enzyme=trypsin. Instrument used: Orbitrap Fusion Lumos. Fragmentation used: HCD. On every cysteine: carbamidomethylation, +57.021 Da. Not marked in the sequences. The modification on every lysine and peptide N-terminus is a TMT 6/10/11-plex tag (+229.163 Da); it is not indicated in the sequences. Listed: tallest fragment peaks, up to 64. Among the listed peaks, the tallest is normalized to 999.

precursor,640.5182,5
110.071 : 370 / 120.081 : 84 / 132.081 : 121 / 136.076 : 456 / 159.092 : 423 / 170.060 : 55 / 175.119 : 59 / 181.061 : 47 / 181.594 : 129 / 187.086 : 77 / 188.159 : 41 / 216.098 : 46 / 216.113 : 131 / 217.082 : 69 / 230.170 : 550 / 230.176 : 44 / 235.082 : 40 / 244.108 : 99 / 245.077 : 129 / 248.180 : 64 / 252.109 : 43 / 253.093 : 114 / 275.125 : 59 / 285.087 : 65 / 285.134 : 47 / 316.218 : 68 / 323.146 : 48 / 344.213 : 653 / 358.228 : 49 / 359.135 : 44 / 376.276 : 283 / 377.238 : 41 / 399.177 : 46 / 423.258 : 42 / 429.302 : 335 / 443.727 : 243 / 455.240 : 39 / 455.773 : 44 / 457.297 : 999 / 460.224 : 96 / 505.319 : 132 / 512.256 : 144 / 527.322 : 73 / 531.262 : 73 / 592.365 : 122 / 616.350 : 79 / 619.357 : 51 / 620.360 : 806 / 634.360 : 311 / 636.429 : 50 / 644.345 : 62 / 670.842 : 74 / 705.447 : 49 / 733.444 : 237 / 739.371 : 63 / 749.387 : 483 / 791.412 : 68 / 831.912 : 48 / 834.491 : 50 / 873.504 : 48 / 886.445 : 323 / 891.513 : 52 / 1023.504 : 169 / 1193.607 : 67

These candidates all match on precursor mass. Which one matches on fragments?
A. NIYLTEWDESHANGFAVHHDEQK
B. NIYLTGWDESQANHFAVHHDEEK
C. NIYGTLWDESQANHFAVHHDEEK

B fits best. Matched b and y ions per candidate: 7 for A, 19 for B and 17 for C.

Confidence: 0.99
Matched peaks:
110.071	Imm-H
120.081	Imm-F
136.076	Imm-Y
159.092	Imm-W
216.098	internal SQ
216.113	internal GW-CO
217.082	internal ES
230.170	cleaved tag
244.108	internal GW
245.077	internal DE
252.109	internal NH
253.093	internal HD
275.125	internal HH
285.134	internal HF
316.218	a1
323.146	internal ANH
344.213	b1
359.135	internal GWD
376.276	y1
399.177	internal NHF
429.302	a2
443.727	y5++
455.240	internal HFAV
457.297	b2
505.319	y2
512.256	y6++
531.262	y11+++
592.365	a3
616.350	y3-H2O
620.360	b3
634.360	y3
670.842	y9++
705.447	a4
733.444	b4
739.371	y10++
749.387	y4
831.912	y12++
834.491	b5
873.504	b6-H2O
886.445	y5
891.513	b6
1023.504	y6
1193.607	y8